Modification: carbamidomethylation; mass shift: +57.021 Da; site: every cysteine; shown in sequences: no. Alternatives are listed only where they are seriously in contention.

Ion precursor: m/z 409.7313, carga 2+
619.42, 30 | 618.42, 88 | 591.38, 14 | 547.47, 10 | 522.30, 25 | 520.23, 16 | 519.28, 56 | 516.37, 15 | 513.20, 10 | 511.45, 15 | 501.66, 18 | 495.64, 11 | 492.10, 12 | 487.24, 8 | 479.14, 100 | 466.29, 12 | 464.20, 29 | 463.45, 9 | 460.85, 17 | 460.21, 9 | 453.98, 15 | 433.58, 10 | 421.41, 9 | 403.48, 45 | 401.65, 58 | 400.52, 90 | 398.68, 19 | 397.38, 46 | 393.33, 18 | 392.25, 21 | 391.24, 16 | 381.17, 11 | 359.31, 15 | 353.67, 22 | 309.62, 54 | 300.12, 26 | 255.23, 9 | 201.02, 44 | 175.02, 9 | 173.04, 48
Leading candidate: SLVCLAR
Posterior probability: 90%
PTMs: only the fixed ones
Precursor mass error: +0.0 ppm
Matched intensity: 44%
Bond coverage: 4 of 6
Protein: Vascular cell adhesion protein 1 (Vcam1, P29533)
Assignments:
173.04: a2+
175.02: y1+
201.02: b2+
300.12: b3+
309.62: y5++
359.31: y3+
400.52: parent-H2O++
460.21: b4+
519.28: y4+
520.23: y4+ 13C
618.42: y5+
619.42: y5+ 13C

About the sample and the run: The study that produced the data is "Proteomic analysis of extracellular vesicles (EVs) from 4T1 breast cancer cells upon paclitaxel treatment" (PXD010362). The sample is from Mus musculus. Experimental condition: strain: 4T1; material: extracellular vesicles; treatment: paclitaxel; time: 72 h; medium: EV-depleted medium with 5% FBS. Spectrometer: LTQ Orbitrap Elite. The fragment scans are low resolution (about ±0.5 m/z).